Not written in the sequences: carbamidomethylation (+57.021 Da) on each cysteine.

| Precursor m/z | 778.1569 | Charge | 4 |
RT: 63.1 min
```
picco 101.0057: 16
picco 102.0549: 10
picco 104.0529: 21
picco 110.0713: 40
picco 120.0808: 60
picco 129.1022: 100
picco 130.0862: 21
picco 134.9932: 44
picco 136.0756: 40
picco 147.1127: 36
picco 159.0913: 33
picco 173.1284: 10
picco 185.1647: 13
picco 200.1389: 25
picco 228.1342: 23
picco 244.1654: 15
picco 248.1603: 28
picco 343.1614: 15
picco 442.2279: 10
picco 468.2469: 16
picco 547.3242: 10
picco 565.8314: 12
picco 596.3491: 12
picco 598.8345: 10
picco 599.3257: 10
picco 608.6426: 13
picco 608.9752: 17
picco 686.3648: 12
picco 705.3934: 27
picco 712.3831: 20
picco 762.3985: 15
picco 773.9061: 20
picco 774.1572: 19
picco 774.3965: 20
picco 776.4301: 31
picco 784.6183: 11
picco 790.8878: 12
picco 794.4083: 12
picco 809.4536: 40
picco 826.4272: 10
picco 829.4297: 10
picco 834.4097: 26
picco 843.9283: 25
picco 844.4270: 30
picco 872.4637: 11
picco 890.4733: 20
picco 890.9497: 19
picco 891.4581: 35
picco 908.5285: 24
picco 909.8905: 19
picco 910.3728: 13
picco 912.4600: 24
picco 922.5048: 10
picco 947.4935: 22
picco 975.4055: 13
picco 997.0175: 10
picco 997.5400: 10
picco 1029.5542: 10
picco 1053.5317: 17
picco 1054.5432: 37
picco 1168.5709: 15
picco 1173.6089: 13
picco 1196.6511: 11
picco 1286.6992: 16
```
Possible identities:
- [-17.0265]-QLKDKTEFSIIHYAGKVDYNASAWLTK: 99%
Chemical formula: C144H217N35O42; Precursor mass error: +2.1 ppm; Protein: Myosin-11 (MYH11, P35749); Residues: 568-594; Organism: Homo sapiens; Precursor neutral mass: 3108.598 Da; Order taken from the database: Q1-D4, T6-E7, F8-I10, G15-V17, S22-A23, W24-L25
Peak labels:
y1+	147.1127
y2+	248.1603
y4+	547.3242
y6+	705.3934
y7+	776.4301
y8+	890.4733
y9+	1053.5317
y10+	1168.5709
y14++	762.3985
y15++	843.9283
y16++	912.4600
y16+++	608.6426
b4+	468.2469
b5+	596.3491
b7+	826.4272
b10+	1173.6089
b11+	1286.6992
b12++	712.3831
b14++	829.4297
b18+++	686.3648
y1-H2O+	129.1022
y1-NH3+	130.0862
y8-H2O+	872.4637
precursor-NH3++++	773.9061
E immonium	102.0549
H immonium	110.0713
F immonium	120.0808
Y immonium	136.0756
W immonium	159.0913
y16+++ M+1	608.9752
precursor-NH3++++ M+1	774.1572
y15++ M+1	844.4270

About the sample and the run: Source organism: Homo sapiens. Experimental condition: run type: fraction series; material: ureter tissue; clinical group: healthy; extract: whole tissue protein extract, OFFGel isoelectric focusing prefractionation, tryptic digest; method: Q Exactive, 120 min reversed-phase gradient, DDA; fraction: OFFGel fraction 5. The proteins were cleaved with trypsin. Tandem mass spectra were obtained by HCD.